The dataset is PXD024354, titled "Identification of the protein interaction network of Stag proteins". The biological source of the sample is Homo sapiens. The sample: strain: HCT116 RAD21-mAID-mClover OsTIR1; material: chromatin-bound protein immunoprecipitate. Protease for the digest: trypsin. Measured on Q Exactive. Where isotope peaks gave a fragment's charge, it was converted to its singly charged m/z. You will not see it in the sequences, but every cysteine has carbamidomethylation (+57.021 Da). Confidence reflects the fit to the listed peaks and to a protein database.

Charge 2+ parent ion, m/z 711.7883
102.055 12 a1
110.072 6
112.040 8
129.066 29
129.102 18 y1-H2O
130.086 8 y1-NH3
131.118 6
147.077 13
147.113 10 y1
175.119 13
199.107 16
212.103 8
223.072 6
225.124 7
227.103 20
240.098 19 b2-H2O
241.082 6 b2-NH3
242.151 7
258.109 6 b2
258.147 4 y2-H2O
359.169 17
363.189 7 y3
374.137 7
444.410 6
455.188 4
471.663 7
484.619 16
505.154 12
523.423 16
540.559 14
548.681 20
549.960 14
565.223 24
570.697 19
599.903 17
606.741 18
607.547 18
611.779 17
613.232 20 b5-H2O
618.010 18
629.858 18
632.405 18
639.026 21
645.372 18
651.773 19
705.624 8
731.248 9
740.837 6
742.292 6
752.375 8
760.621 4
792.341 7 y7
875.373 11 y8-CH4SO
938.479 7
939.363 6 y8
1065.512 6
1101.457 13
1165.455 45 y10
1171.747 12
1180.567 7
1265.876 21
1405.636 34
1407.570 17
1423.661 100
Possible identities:
- EQPEM(ox)EDANSEK | 90%
PTMs: oxidation on M5 | Monoisotopic mass: 1421.5617 Da | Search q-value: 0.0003 | Protein match: Serine/threonine-protein kinase PRP4 homolog (PRP4K, Q13523) | Protein positions: 11-22 | Species: Homo sapiens | Precursor neutral mass: 1421.562 Da